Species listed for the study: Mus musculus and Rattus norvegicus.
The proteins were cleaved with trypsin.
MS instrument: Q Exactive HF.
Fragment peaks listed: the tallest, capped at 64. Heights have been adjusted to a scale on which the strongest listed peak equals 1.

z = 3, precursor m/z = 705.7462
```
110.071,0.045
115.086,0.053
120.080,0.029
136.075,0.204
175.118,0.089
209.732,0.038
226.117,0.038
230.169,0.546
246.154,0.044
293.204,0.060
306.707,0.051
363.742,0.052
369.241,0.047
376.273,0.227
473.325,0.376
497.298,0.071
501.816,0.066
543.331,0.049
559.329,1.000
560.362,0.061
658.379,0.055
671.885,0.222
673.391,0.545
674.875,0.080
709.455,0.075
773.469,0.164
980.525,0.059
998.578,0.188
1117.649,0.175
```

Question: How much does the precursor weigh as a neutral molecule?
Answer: Taking the proton mass 1.00728 off the m/z and then multiplying by 3 gives 2114.217 Da.

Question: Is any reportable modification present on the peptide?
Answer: Yes, record a TMT 6/10/11-plex tag on the N-terminus and a TMT 6/10/11-plex tag on K14.

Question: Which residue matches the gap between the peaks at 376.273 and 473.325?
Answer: Subtraction gives 97.052, which matches the residue mass of proline (P) (97.053).

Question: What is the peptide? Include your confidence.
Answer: [TMT6plex]-RQVLLYDPQVNSPK[TMT6plex]
Probability: 0.99
Runners-up: n/a

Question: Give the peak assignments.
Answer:
136.075,imm. Y
226.117,int(PQ)
230.169,whole tag
363.742,b4++
376.273,y1
473.325,y2
497.298,b2-NH3
501.816,b6++
543.331,y3-NH3
559.329,b7++
560.362,y3
671.885,b9++
709.455,b4-NH3
773.469,y5
998.578,y7
1117.649,b7

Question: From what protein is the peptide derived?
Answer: Cullin-5 (Cul5, Q9D5V5, Mus musculus), residues 645 to 658; it is shared, with other genes numbering 1.

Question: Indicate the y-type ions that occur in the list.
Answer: y1, y2, y3, y5 and y7.

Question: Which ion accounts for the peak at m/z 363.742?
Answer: The ion observed at m/z 363.742 is b4++. It represents the first 4 residues (RQVL), charge 2+.

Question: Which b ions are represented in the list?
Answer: b4, b6, b7 and b9.